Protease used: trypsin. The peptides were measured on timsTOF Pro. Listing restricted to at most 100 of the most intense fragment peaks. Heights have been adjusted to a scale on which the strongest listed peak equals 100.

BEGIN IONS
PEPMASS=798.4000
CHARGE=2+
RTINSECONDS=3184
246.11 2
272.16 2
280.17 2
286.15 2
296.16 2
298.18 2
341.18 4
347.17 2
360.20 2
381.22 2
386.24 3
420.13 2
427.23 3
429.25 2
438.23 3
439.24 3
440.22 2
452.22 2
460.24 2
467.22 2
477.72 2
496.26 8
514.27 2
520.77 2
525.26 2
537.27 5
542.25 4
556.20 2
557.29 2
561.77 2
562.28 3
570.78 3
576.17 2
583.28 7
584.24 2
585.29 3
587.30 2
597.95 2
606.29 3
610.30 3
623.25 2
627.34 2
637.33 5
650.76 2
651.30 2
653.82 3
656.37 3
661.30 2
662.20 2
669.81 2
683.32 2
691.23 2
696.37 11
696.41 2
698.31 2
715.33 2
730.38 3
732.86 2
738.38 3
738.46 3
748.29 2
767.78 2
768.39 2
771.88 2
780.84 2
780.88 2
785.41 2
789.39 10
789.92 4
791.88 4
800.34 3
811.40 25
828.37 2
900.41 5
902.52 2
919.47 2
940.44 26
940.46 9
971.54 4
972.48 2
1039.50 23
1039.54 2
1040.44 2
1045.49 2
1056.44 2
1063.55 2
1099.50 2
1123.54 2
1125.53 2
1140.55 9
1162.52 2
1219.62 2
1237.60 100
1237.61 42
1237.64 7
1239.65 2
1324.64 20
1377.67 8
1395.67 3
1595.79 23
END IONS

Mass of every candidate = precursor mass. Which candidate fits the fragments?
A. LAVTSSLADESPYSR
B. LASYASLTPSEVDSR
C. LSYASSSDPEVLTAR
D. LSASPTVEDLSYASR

Answer: D
How many b and y ions match? 1 for A, 4 for B, 1 for C and 15 for D.

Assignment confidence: 99%
Fragment annotation:
246.11 → int. SAS
272.16 → b3
298.18 → int. PTV
341.18 → b4-H2O
438.23 → b5-H2O
496.26 → y4
542.25 → int. PTVED
557.29 → b6
561.77 → y10-H2O²⁺
562.28 → y10-NH3²⁺
570.78 → y10²⁺
583.28 → y5
610.30 → y11-H2O²⁺
653.82 → y12-H2O²⁺
656.37 → b7
696.37 → y6
732.86 → y14-H2O²⁺
785.41 → b8
789.39 → precursor-H2O²⁺
811.40 → y7
940.44 → y8
1039.50 → y9
1123.54 → y10-NH3
1140.55 → y10
1237.60 → y11
1324.64 → y12
1377.67 → y13-H2O
1395.67 → y13
1595.79 → precursor